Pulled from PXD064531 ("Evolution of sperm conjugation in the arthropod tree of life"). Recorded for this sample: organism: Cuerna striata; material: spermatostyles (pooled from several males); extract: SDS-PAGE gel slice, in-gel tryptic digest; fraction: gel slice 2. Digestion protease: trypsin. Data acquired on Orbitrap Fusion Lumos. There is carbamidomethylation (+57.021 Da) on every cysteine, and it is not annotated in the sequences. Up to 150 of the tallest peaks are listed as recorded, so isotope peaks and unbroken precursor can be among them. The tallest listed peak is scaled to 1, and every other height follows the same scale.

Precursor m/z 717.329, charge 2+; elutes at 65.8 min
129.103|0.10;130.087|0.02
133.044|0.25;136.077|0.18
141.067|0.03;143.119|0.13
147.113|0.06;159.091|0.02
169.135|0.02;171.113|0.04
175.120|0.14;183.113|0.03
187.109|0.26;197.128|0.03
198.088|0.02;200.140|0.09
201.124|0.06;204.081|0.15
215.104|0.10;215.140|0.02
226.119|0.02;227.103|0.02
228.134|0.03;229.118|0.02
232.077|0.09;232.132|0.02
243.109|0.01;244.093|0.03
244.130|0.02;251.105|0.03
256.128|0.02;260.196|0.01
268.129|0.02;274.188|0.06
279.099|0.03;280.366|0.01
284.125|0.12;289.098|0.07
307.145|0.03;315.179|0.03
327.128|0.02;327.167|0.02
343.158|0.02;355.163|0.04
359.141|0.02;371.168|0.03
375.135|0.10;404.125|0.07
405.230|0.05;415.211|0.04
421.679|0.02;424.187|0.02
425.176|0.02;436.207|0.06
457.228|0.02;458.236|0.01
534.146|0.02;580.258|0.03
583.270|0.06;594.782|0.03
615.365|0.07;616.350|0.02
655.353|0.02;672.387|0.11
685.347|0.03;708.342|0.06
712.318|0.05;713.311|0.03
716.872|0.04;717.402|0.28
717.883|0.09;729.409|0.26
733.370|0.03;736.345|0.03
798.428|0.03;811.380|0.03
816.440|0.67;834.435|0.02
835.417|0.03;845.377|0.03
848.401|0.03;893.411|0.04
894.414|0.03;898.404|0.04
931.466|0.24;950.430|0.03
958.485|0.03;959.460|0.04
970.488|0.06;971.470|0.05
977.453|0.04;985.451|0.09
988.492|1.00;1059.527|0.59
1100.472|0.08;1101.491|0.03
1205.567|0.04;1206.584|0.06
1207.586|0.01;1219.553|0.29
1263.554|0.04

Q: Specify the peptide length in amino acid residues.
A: Its length is 14 residues.

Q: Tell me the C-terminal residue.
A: Arginine, symbol R.

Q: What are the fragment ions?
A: 988.492 y(10) | 816.440 y(8) | 1059.527 y(11) | 1219.553 y(12) | 729.409 y(7) | 187.109 a(2) | 133.044 Imm-C(cam) | 931.466 y(9) | 204.081 int. CA-CO | 175.120 y(1) | 672.387 y(6) | 215.104 b(2) | 375.135 b(3) | 232.077 int. CA | 404.125 int. CAGD | 615.365 y(5) | 289.098 int. CAG | 274.188 y(2) | 970.488 y(10)-H2O | 405.230 y(3) | 971.470 y(10)-NH3 | 798.428 y(8)-H2O | 244.093 int. AGD | 655.353 y(6)-NH3 | 457.228 y(9)-H2O²⁺

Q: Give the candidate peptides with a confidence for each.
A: DVCAGDSGGPLMVR [high]

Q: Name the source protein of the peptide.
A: Peptidase S1 domain-containing protein (g.35491, A0A1B6F0N7, Cuerna arida), residues 53 to 66 (other genes whose proteins hold it: 3).